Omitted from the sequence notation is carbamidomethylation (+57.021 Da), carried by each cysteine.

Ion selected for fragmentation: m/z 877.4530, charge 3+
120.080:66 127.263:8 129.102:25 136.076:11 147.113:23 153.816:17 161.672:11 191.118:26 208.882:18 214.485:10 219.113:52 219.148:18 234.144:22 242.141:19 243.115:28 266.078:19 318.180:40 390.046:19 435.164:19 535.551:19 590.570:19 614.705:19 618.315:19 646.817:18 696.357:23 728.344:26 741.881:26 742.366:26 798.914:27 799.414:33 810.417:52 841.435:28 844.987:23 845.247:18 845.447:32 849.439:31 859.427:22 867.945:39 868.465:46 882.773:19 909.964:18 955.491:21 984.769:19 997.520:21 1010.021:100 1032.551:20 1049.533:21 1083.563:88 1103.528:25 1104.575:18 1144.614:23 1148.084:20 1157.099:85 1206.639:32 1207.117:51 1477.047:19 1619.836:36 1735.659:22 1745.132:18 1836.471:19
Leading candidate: FAVFFGLTQPKYQYVLNEFYR (good)
PTMs: none; Mass error: +0.1 ppm; Bonds covered: 7 of 20
Ion assignments: 728.344 (y5), 841.435 (y6), 1619.836 (y12), 810.417 (y12^2), 1010.021 (y16^2), 1083.563 (y17^2), 1157.099 (y18^2), 1206.639 (y19^2), 219.113 (b2), 318.180 (b3), 1148.084 (y18-H2O^2), 191.118 (a2), 120.080 (immonium F), 136.076 (immonium Y)

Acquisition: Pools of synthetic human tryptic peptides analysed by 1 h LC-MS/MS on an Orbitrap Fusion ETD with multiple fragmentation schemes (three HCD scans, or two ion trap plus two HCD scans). Recorded for this sample: run type: standard. Method used for fragmentation: HCD. The sample consists of synthetic peptides.